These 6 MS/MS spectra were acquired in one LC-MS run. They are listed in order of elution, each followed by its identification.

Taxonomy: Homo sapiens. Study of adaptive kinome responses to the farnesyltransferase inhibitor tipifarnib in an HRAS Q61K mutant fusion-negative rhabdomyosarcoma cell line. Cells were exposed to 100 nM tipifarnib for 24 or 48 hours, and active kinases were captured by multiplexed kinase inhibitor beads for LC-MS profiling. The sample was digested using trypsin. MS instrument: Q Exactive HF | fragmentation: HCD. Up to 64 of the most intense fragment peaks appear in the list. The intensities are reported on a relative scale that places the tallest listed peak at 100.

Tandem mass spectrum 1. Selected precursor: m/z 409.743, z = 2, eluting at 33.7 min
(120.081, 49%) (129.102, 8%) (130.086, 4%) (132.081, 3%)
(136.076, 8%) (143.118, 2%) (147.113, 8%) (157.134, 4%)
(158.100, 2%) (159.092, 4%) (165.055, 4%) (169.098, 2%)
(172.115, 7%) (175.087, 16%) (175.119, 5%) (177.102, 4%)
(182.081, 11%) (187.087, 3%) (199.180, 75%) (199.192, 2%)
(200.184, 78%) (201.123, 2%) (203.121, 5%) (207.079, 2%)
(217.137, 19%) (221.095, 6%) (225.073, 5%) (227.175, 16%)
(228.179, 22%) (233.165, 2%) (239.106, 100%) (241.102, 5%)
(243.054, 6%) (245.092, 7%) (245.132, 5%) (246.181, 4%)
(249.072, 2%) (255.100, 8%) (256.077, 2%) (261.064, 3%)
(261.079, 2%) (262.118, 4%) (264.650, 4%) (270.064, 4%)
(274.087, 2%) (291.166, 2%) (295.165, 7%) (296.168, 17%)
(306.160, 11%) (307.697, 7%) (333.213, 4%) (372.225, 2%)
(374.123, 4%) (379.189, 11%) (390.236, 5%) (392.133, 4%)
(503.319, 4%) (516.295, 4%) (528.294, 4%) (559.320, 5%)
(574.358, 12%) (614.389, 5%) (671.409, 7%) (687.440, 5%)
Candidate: MLALGSVK (confidence 0.90)
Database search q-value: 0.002; Precursor neutral mass: 817.471 Da
Assignments:
  129.102 y1-H2O
  130.086 y1-NH3
  147.113 y1
  217.137 a2
  245.132 b2
  246.181 y2
  333.213 y3
  372.225 y4-H2O
  390.236 y4
  503.319 y5
  574.358 y6
  687.440 y7

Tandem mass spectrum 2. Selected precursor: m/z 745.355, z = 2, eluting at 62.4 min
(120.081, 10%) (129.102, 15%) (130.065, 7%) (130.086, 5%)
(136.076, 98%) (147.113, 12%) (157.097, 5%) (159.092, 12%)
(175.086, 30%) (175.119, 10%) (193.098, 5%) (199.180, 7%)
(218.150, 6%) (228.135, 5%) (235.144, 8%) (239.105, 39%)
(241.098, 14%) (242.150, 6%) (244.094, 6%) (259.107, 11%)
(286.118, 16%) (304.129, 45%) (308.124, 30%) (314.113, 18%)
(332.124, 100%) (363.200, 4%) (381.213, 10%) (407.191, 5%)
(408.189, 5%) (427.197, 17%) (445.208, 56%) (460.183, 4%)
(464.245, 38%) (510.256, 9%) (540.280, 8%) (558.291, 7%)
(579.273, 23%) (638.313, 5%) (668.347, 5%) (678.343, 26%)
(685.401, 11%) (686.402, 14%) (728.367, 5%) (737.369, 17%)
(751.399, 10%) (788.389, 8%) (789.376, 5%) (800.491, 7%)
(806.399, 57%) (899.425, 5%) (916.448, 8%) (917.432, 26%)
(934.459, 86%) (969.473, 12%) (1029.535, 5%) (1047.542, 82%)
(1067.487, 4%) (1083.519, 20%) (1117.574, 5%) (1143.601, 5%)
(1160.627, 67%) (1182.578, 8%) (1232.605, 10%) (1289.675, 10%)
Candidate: SGYVNSMLQEYAK (confidence 0.99)
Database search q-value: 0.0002; Precursor neutral mass: 1488.695 Da
Assignments:
  129.102 y1-H2O
  130.086 y1-NH3
  136.076 imm Y
  147.113 y1
  218.150 y2
  308.124 b3
  363.200 y3-H2O
  381.213 y3
  407.191 b4
  510.256 y4
  638.313 y5
  751.399 y6
  969.473 y8
  1083.519 y9
  1182.578 y10

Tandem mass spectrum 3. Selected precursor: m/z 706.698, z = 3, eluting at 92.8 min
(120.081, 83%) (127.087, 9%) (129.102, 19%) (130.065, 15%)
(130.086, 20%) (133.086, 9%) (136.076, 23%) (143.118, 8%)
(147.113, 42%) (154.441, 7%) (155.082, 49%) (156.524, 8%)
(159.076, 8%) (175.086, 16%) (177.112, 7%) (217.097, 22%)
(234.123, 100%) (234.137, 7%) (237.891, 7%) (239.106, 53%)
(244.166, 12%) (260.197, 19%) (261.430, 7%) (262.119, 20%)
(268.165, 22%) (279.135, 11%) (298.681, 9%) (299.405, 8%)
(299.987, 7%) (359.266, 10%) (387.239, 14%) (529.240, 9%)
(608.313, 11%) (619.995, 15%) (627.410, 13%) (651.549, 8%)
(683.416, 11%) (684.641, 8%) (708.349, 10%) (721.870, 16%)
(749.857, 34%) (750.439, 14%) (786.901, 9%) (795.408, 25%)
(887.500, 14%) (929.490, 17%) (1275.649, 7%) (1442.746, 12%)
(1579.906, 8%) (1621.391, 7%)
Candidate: NFPGIFGNQQQHYLDVIK (confidence 0.90)
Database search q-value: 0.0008; Precursor neutral mass: 2117.072 Da
Assignments:
  120.081 imm F
  127.087 internal-PG-CO
  129.102 y1-H2O
  130.086 y1-NH3
  136.076 imm Y
  147.113 y1
  155.082 internal-PG
  234.123 a2
  260.197 y2
  262.119 b2
  268.165 internal-PGI
  359.266 y3
  529.240 internal-HYLD
  721.870 y12(2+)
  750.439 y6
  786.901 y13-NH3(2+)
  795.408 y13(2+)
  887.500 y7
  1442.746 y12

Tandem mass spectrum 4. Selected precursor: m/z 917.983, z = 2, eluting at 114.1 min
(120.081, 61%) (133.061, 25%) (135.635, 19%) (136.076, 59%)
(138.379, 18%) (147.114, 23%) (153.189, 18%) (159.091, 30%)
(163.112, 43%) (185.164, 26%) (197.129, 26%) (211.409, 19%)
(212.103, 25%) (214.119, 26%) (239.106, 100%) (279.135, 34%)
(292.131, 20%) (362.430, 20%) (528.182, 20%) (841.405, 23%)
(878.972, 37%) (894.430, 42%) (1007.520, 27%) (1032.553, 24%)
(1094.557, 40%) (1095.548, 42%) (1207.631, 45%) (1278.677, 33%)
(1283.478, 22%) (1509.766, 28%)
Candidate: VNLTEALSLYEEQLGR (confidence 0.90)
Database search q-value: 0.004; Precursor neutral mass: 1833.951 Da
Assignments:
  136.076 imm Y
  214.119 b2
  894.430 y7
  1007.520 y8
  1094.557 y9
  1207.631 y10
  1278.677 y11

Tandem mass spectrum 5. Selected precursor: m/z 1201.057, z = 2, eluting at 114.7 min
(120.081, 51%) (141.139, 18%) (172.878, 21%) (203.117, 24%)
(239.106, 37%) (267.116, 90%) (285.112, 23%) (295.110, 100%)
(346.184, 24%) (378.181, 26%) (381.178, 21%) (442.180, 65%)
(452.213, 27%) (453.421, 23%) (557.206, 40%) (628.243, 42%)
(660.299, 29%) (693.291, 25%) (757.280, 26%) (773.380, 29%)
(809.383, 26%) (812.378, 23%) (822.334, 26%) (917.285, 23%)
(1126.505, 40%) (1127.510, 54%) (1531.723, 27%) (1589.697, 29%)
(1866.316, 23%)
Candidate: M(+15.99)FFDAELSQMQTHVSDTSVVL (confidence 0.90)
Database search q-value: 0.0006; Precursor neutral mass: 2400.099 Da
Assignments:
  120.081 imm F
  267.116 a2
  295.110 b2
  378.181 b3-CH4SO
  442.180 b3
  557.206 b4
  628.243 b5
  693.291 b6-CH4SO
  757.280 b6
  1126.505 b20-H2O(2+)
  1531.723 y14

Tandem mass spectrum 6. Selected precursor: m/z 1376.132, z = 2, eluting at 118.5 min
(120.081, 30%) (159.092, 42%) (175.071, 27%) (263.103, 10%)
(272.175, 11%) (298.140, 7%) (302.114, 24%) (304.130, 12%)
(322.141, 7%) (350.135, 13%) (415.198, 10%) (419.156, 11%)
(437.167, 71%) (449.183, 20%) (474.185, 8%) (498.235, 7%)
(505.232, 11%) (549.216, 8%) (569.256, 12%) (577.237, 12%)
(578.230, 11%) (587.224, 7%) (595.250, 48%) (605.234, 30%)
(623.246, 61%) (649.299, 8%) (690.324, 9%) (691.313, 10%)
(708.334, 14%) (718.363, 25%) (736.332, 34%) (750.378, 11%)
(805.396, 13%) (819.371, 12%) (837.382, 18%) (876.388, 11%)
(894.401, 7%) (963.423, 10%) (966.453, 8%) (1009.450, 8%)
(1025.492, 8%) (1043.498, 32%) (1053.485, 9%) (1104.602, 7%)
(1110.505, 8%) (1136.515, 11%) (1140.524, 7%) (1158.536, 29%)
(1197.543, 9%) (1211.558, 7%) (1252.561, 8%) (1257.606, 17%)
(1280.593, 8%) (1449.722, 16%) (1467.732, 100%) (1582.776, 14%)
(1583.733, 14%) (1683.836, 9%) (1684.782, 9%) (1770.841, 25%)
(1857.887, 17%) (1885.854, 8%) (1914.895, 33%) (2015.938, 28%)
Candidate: SSFDWLTGSSTDPLVDHTSPSSDSLL (confidence 0.99)
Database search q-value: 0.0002; Precursor neutral mass: 2750.249 Da
Assignments:
  120.081 imm F
  159.092 imm W
  175.071 b2
  263.103 internal-FD
  302.114 internal-DW
  304.130 b3-H2O
  322.141 b3
  350.135 internal-SFD
  415.198 internal-DWL
  419.156 b4-H2O
  437.167 b4
  449.183 internal-FDW
  474.185 internal-PSSDS
  595.250 a5
  605.234 b5-H2O
  623.246 b5
  708.334 a6
  718.363 y7
  736.332 b6
  805.396 y8
  819.371 b7-H2O
  837.382 b7
  876.388 b8-H2O
  894.401 b8
  963.423 b9-H2O
  1025.492 y10-H2O
  1043.498 y10
  1140.524 y11-H2O
  1158.536 y11
  1257.606 y12
  1449.722 y14-H2O
  1467.732 y14
  1582.776 y15
  1683.836 y16
  1770.841 y17
  1857.887 y18
  1914.895 y19
  2015.938 y20